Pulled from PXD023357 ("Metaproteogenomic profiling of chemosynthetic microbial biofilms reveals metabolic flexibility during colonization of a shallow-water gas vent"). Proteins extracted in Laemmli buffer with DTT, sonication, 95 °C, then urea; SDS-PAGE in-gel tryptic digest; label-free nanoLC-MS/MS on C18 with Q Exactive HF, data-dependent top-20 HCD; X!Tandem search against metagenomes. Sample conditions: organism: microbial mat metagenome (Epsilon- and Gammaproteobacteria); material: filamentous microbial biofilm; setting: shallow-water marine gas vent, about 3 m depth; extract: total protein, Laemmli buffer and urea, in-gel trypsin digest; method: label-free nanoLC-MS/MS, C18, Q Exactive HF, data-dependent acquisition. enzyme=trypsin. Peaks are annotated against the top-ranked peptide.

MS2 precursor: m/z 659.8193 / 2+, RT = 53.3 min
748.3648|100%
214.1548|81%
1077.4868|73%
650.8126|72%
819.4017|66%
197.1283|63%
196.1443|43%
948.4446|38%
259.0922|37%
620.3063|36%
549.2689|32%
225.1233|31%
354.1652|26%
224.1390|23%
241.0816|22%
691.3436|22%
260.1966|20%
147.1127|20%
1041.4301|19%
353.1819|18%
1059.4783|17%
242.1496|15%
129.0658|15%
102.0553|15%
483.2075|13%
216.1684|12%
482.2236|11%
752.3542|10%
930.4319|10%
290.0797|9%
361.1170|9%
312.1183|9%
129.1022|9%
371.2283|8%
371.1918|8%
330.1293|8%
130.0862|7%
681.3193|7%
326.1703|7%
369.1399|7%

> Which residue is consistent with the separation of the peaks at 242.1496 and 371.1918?
They sit 129.0422 apart, and that matches glutamate (E) (residue mass 129.0426).

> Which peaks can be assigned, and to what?
y1	147.11
y2	260.20
y4	549.27
y5	620.31
y6	691.34
y7	748.36
y8	819.40
y9	948.44
y10	1077.49
b2	242.15
b3	371.19
y1-H2O	129.10
y1-NH3	130.09
y3-H2O	371.23
y9-H2O	930.43
y10-H2O	1059.48
b2-H2O	224.14
b2-NH3	225.12
b3-H2O	353.18
b3-NH3	354.17
b4-H2O	482.22
b4-NH3	483.21
b7-H2O	681.32
b8-H2O	752.35
b10-H2O	1041.43
a2	214.15
precursor-H2O++	650.81
int(AG)	129.07
int(EE-H2O)	241.08
int(EE)	259.09
int(C(cam)E)	290.08
int(EEA-H2O)	312.12
int(EEA)	330.13
int(AC(cam)E)	361.12
imm E	102.06

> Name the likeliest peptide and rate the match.
QIEEAGAAC(cam)ELK [confident]